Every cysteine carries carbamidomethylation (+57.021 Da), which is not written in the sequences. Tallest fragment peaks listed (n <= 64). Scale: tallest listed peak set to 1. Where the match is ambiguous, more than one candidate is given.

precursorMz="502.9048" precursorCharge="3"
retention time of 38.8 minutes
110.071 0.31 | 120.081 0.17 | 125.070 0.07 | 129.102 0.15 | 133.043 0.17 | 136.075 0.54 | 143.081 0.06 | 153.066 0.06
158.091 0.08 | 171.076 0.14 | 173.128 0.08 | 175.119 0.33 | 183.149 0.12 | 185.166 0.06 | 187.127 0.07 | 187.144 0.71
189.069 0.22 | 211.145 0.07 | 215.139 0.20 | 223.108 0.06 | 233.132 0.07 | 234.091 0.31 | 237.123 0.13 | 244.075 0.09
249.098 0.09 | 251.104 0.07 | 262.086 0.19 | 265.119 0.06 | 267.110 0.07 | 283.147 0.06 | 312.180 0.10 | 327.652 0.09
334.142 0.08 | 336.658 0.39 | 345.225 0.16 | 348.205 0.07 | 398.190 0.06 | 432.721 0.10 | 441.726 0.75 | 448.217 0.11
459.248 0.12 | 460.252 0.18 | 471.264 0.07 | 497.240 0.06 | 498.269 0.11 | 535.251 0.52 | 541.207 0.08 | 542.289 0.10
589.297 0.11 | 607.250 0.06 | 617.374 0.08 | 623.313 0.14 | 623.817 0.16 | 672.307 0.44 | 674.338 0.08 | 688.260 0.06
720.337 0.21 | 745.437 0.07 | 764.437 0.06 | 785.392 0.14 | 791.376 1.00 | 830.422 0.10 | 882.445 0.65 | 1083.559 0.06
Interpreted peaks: [(175.12, "y1+"), (448.22, "y4+"), (535.25, "y5+"), (672.31, "y6+"), (336.66, "y6++"), (785.39, "y7+"), (882.45, "y8+"), (441.73, "y8++"), (498.27, "y9++"), (623.31, "y11++"), (262.09, "b2+"), (158.09, "y1-NH3+"), (327.65, "y6-H2O++"), (432.72, "y8-H2O++"), (244.08, "b2-H2O+"), (607.25, "b5-H2O+"), (133.04, "a1+"), (234.09, "a2+"), (183.15, "int LP-CO"), (211.15, "int LP"), (223.11, "int YS-CO"), (237.12, "int TY-CO"), (251.10, "int YS"), (265.12, "int TY"), (348.21, "int PLH"), (110.07, "H immonium"), (136.08, "Y immonium"), (623.82, "y11++ isotope")]
Leading candidate: CTYSLPLHSSADR
Chance of being right: 0.99
Precursor mass error: -0.5 ppm | Explained intensity: 55% | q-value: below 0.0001 | From protein: Pre-mRNA-processing factor 19 (TGME49_320210, A0A125YIX7) | Organism: Toxoplasma gondii | Residues whose order the peaks leave open: C1-T2, Y3-S4, S10-D12

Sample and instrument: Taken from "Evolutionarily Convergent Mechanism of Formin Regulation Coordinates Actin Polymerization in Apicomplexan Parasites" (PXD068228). The material is from Toxoplasma gondii ME49. Proteolysis was carried out with trypsin. The peptides were measured on Orbitrap Eclipse.